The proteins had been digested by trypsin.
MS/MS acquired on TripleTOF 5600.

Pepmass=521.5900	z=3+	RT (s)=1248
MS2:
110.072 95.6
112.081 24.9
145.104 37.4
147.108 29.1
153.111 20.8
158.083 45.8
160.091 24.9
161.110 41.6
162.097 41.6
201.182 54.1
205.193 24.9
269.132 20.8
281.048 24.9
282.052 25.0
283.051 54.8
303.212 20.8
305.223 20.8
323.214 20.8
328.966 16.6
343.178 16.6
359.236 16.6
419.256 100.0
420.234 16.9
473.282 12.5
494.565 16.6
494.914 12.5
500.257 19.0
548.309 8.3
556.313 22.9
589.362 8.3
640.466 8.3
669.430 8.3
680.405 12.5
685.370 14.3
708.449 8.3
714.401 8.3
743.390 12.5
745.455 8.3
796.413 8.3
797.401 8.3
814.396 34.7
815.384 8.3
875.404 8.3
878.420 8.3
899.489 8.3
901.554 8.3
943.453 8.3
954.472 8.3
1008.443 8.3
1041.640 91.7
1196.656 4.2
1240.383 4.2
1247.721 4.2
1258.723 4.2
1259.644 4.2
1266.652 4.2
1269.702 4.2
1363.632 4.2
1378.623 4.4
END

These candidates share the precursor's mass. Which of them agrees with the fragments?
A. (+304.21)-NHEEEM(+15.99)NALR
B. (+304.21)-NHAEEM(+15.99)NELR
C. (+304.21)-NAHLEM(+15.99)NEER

A: (+304.21)-NHEEEM(+15.99)NALR. Matching b and y ions: 9 for A, 2 for B and 1 for C.

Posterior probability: 0.99
What each peak is:
y3+ 359.24
y4+ 473.28
y7+ 878.42
b1+ 419.26
b2+ 556.31
b3+ 685.37
b3++ 343.18
b4+ 814.40
b5+ 943.45
parent-CH4SO+++ 500.26
Imm-H 110.07